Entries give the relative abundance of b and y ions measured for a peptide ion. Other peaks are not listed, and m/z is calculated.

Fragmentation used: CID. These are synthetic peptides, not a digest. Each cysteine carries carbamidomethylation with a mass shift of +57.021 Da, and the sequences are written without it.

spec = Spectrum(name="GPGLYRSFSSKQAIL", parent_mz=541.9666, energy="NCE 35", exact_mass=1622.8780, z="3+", mass=[212.103,245.186,325.187,439.730,483.246,488.250,490.774,526.762,568.825,572.377,590.809,644.352,650.356,654.838,659.409,690.357,706.898,731.383,735.409,746.441,878.452,1052.516], rel=[2,2,6,8,15,2,2,12,4,1,1,2,36,3,4,23,5,1,32,100,3,2], ion=["b3","y2","b4","b8^2","b9^2","b5","y9^2","b10^2","y10^2","y5","b11^2","b6","y11^2","b12^2","y6","b13^2","y12^2","b7","y13^2","y7","b8","b10"])

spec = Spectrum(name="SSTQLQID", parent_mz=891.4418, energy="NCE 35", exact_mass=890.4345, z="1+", mass=[375.187,404.178,488.271,517.262,616.330,645.320,717.378,758.404], rel=[3,1,4,13,3,31,4,100], ion=["y3","b4","y4","b5","y5","b6","y6","b7"])

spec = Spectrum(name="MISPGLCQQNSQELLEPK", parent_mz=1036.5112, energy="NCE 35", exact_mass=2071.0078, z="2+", mass=[332.164,373.208,486.292,599.376,728.419,870.933,943.509,1015.470,1057.552,1185.611,1313.670,1473.700,1586.730,1699.814,1828.857], rel=[1,1,2,4,1,100,3,1,3,3,3,8,2,4,5], ion=["b3","y3","y4","y5","y6","y15^2","y8","b9","y9","y10","y11","y12","b14","b15","b16"])

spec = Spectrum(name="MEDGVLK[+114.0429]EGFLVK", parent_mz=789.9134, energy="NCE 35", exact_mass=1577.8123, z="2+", mass=[246.181,261.090,359.265,376.117,433.139,467.771,506.334,508.740,524.313,532.207,563.355,573.848,602.358,610.784,645.291,659.872,667.326,692.398,716.861,724.393,887.429,934.536,1016.472,1047.620,1073.493,1146.688,1203.710,1220.562,1318.737,1333.646,1432.714], rel=[4,8,12,11,7,2,14,3,9,16,38,2,17,2,16,36,3,65,5,14,30,65,18,100,7,7,17,12,11,12,28], ion=["y2","b2","y3","b3","b4","y7^2","y4","b8^2","y8^2","b5","y5","y9^2","y10^2","b10^2","b6","y11^2","b11^2","y6","b12^2","y12^2","b7","y7","b8","y8","b9","y9","y10","b10","y11","b11","b12"])

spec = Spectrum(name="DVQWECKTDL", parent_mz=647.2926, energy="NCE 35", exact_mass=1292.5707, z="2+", mass=[215.103,247.129,343.161,348.177,473.708,476.271,524.232,529.241,540.245,581.745,589.779,636.302,658.283,765.345,818.314,946.409,951.424,1047.456,1079.483,1162.483], rel=[3,6,9,2,2,7,4,8,18,100,2,11,5,13,7,6,20,16,3,10], ion=["b2","y2","b3","y3","b7^2","y4","b8^2","b4","y8^2","b9^2","y9^2","y5","b5","y6","b6","b7","y7","b8","y8","b9"])

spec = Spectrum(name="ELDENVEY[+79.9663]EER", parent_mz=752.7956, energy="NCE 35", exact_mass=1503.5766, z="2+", mass=[243.134,304.162,358.161,403.142,433.204,452.676,487.203,509.698,574.219,601.246,631.732,676.234,688.274,700.315,805.276,829.357,904.345,1018.388,1072.387,1147.430,1201.430,1262.457,1330.472], rel=[3,6,2,3,21,2,5,3,5,9,20,61,32,25,100,5,46,43,6,6,4,13,6], ion=["b2","y2","b3","y5^2","y3","y6^2","b4","y7^2","y8^2","b5","y9^2","y4","y10^2","b6","y5","b7","y6","y7","b8","y8","b9","y9","b10"])

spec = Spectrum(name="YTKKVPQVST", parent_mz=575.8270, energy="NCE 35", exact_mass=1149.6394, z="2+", mass=[207.098,265.118,306.166,310.692,359.218,379.724,393.213,423.248,434.225,443.771,472.782,494.295,516.298,521.308,531.277,620.377,630.346,717.429,758.441,845.488,886.536,944.556,987.583,1031.588], rel=[6,12,3,3,4,1,9,17,4,23,77,28,100,23,88,64,21,6,28,14,24,22,3,3], ion=["y2","b2","y3","b5^2","b6^2","y7^2","b3","b7^2","y4","y8^2","b8^2","y9^2","b9^2","b4","y5","b5","y6","b6","y7","b7","y8","b8","y9","b9"])

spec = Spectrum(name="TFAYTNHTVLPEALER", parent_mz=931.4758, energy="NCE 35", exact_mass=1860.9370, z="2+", mass=[304.162,320.160,417.246,483.224,488.283,574.790,582.822,584.271,617.325,623.317,639.844,690.367,698.314,714.378,771.899,807.418,827.462,835.373,844.420,880.952,926.531,936.421,1027.578,1035.489,1148.573,1164.637,1245.626,1278.680,1374.669,1379.728,1445.706,1542.791,1558.790,1613.828,1687.833], rel=[1,3,3,3,19,1,4,1,3,1,2,6,4,100,10,25,68,19,1,3,8,4,52,27,48,33,3,19,8,15,3,2,1,2,6], ion=["y2","b3","y3","b4","y4","b10^2","y10^2","b5","y5","b11^2","y11^2","y12^2","b6","y6","y13^2","y14^2","y7","b7","b15^2","y15^2","y8","b8","y9","b9","b10","y10","b11","y11","b12","y12","b13","y13","b14","y14","b15"])

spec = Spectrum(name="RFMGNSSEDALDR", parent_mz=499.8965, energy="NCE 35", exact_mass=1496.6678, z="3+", mass=[175.119,290.146,295.151,304.177,347.160,359.672,390.677,403.230,435.217,446.704,455.198,474.267,503.725,512.711,532.236,548.230,589.294,604.772,606.282,662.285,671.291,693.314,718.337,780.346,805.369,892.401,909.388], rel=[7,33,10,5,19,24,17,86,7,88,60,36,7,21,5,86,100,40,21,12,2,21,52,12,12,2,5], ion=["y1","y2","y5^2","b2","b6^2","y6^2","b7^2","y3","b3","y8^2","b8^2","y4","y9^2","b9^2","y10^2","b10^2","y5","b11^2","b5","b12^2","y12^2","b6","y6","b7","y7","y8","b8"])

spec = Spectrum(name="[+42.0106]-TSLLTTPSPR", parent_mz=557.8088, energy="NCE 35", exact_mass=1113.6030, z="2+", mass=[175.119,272.172,329.680,344.182,359.204,442.764,456.257,457.266,486.280,658.352,659.361,756.414,771.436,843.446,940.499], rel=[2,7,2,29,6,2,100,79,8,73,46,1,22,2,2], ion=["y1","y2","y6^2","b3","y3","y8^2","y4","b4","y9^2","y6","b6","b7","y7","b8","b9"])

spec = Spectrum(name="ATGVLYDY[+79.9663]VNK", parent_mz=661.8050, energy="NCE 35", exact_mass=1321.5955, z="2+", mass=[230.114,261.156,329.182,360.224,442.266,497.718,547.252,575.763,603.254,605.329,626.286,718.281,720.356,881.344,963.386,994.428,1062.454,1093.497,1150.518,1176.497], rel=[1,3,19,2,23,6,2,18,10,14,5,25,5,100,5,83,10,4,9,7], ion=["b3","y2","b4","y3","b5","y7^2","y8^2","y9^2","y4","b6","y10^2","y5","b7","y6","b8","y7","b9","y8","y9","b10"])

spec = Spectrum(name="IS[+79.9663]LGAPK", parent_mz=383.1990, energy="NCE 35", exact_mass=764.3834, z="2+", mass=[147.113,186.616,244.166,281.090,315.203,326.657,372.224,394.174,451.195,485.308,522.232,619.285,652.307], rel=[17,4,78,56,7,4,43,3,5,100,26,9,72], ion=["y1","y4^2","y2","b2","y3","y6^2","y4","b3","b4","y5","b5","b6","y6"])

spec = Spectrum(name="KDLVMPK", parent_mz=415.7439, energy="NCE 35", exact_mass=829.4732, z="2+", mass=[147.113,244.166,342.691,357.213,375.206,456.282,474.274,587.322,684.375,702.385], rel=[4,33,7,4,15,4,9,53,8,100], ion=["y1","y2","b6^2","b3","y3","b4","y4","b5","b6","y6"])